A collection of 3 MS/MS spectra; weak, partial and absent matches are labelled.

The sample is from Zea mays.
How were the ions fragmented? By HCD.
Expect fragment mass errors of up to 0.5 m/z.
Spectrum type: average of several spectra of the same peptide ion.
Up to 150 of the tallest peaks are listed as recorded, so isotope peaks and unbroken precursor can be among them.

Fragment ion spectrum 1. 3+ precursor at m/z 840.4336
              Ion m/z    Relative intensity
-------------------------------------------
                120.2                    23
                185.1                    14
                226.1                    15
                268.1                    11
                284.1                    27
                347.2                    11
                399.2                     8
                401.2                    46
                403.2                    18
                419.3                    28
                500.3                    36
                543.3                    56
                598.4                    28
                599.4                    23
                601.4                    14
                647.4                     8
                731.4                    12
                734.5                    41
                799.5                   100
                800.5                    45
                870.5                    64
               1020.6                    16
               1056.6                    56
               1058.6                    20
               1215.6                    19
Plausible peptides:
#1 AVFTVVNQC(+57.02)PFTVWAASVPVGGGR, probability 60%
#2 none of these, probability 40%
Identified fragments: 120.2 [immonium F], 401.2 [b4-H2O], 419.3 [b4], 500.3 [b5-H2O], 731.4 [b7], 799.5 [y9], 800.5 [y9 M+1], 870.5 [y10], 1056.6 [y11], 1215.6 [y23-H2O++]

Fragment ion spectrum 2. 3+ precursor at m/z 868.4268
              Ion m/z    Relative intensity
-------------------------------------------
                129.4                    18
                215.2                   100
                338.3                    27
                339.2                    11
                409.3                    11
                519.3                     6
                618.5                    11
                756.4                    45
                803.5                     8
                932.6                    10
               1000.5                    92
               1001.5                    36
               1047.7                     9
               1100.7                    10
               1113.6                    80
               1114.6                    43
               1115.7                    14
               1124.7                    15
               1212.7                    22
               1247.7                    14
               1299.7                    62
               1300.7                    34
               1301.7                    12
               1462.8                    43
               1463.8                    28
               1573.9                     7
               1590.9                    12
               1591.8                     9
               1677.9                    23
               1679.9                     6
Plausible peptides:
#1 EILVDENLSQYSVIMLDEAHER, probability 90%
Modified residues: none | Calculated mass: 2602.2585 Da | Cleavages seen: 9 of 21 | Order taken from the database: E1-L3, V4-L8, M15-L16, D17-R22
Identified fragments: 215.2 [a2], 338.3 [b3-H2O], 756.4 [y6], 1000.5 [y8], 1001.5 [y8 M+1], 1113.6 [y9], 1114.6 [y9 M+1], 1124.7 [y19++], 1212.7 [y10], 1299.7 [y11], 1300.7 [y11 M+1], 1462.8 [y12], 1463.8 [y12 M+1], 1573.9 [y13-NH3], 1590.9 [y13], 1591.8 [y13 M+1], 1677.9 [y14]

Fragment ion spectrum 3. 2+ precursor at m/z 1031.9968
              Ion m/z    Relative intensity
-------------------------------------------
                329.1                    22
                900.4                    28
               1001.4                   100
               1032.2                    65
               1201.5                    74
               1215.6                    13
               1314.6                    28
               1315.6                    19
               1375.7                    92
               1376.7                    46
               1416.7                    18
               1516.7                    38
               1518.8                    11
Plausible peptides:
#1 EGC(+57.02)TVTTLTVTAEPQNWR, probability 90%
Modified residues: carbamidomethylation on C3 | Calculated mass: 2061.9790 Da | Cleavages seen: 5 of 17 | Order taken from the database: E1-V5, T9-V10, A12-R18
Identified fragments: 329.1 [b3-H2O], 900.4 [y7], 1001.4 [y8], 1201.5 [y10], 1314.6 [y11], 1315.6 [y11 M+1], 1516.7 [y13]